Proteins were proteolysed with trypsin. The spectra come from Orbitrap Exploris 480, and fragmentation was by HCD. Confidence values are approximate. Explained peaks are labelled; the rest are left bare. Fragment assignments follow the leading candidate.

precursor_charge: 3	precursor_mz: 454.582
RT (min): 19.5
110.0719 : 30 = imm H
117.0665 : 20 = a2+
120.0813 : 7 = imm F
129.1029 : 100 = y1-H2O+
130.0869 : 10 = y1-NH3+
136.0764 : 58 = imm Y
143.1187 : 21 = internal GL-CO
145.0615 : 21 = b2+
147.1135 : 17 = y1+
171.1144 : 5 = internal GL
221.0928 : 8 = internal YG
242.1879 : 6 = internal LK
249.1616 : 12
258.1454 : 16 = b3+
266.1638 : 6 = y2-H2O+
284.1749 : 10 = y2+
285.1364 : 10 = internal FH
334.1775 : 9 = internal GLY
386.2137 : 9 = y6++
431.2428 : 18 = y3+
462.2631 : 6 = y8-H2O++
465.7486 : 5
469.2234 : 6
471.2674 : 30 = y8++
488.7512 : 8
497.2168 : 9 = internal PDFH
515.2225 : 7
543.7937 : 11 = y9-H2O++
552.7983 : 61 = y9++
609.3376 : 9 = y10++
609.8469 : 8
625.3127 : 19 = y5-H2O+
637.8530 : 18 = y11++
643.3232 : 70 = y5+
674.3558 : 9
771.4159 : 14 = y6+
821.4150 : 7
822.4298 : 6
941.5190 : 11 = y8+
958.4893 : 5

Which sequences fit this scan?
SGLYGLKPDFHK (firm, 99%)

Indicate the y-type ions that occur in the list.
y1, y2, y3, y5, y6, y8, y9, y10 and y11.

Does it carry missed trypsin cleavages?
No, none.

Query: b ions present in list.
b2 and b3.

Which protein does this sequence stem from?
Lon protease (lon, A0A4P6HRY7, Solidesulfovibrio carbinolicus), residues 663 to 674.